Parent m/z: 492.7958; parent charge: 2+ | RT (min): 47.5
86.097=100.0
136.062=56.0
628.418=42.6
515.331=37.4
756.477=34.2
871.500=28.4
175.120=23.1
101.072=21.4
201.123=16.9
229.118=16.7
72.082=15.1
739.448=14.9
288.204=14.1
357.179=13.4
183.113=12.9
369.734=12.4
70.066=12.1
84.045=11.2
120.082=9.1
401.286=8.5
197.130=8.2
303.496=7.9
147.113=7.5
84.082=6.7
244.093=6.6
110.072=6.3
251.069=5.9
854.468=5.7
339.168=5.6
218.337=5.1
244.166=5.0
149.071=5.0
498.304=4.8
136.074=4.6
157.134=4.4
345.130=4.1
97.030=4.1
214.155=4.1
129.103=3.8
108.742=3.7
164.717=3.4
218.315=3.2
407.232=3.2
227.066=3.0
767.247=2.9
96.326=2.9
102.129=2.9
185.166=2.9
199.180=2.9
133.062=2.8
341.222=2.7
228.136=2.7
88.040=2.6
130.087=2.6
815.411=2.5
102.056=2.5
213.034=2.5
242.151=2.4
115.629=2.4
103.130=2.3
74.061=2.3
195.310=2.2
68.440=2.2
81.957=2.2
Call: LDQLNLLR - 99%
PTMs: none
Formula: C43H77N13O13
Theoretical neutral mass: 983.5764 Da
Cleavages seen: 7 of 7
Measured neutral mass: 983.577 Da
Order taken from the database: none
Assignments: 84.05 immonium Q-NH3; 86.10 immonium L/I; 88.04 immonium D; 101.07 immonium Q; 175.12 y1+; 201.12 a2+; 214.16 int(QL-CO); 228.14 int(LN); 229.12 b2+; 242.15 int(QL); 244.09 int(DQ); 288.20 y2+; 339.17 b3-H2O+; 341.22 int(LNL); 357.18 b3+; 401.29 y3+; 498.30 y4-NH3+; 515.33 y4+; 628.42 y5+; 739.45 y6-NH3+; 756.48 y6+; 854.47 y7-NH3+; 871.50 y7+

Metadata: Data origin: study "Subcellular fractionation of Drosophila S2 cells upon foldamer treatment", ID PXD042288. Organism(s): Drosophila melanogaster. Cells were separated with a subcellular protein fractionation kit with an adapted MNase step, then digested by iST with SP3. Peptides were run on nanoLC C18 with a 50-min gradient and DDA on a Q Exactive HF or Orbitrap Exploris 480. Recorded for this sample: material: cultured cells; medium: Schneider's Drosophila medium; time: 48 h. Protein digestion was performed with trypsin. Note that the data were acquired on Q Exactive HF with HCD fragmentation.